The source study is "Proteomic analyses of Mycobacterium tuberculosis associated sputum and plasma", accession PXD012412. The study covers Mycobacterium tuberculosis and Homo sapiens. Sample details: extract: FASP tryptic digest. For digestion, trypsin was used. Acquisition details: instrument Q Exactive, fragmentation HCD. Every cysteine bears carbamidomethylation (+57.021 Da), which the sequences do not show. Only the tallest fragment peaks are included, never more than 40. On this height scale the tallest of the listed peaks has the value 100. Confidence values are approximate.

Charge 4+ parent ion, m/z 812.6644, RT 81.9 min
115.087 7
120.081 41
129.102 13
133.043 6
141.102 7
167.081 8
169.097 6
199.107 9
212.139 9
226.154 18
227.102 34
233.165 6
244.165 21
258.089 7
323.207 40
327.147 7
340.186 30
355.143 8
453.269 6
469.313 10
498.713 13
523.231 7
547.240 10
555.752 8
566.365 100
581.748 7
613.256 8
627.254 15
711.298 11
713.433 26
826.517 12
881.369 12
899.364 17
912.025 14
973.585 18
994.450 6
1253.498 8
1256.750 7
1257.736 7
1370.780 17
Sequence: CDKTHTCPPCPAPELLGGPSVFLFPPKPK, probability 0.90
Modifications: only the fixed ones | Monoisotopic mass: 3246.6028 Da | Mass error: +7.9 ppm | Backbone bonds with an ion: 8 of 28 | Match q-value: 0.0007 | Stretches of unproven order: C1-A12, P13-L16, G17-V21, P26-K27, P28-K29
What each peak is:
imm(F) 120.081
y1-H2O 129.102
a1 133.043
int PA-CO 141.102
int PA 169.097
int PE-CO 199.107
y2-H2O 226.154
int PE 227.102
y2 244.165
int CP 258.089
int PPK 323.207
int PEL 340.186
int CPP 355.143
int PELL 453.269
y4 469.313
int PPCPA 523.231
y5 566.365
y6 713.433
y7 826.517
y17^2 912.025
y8 973.585
y13 1370.780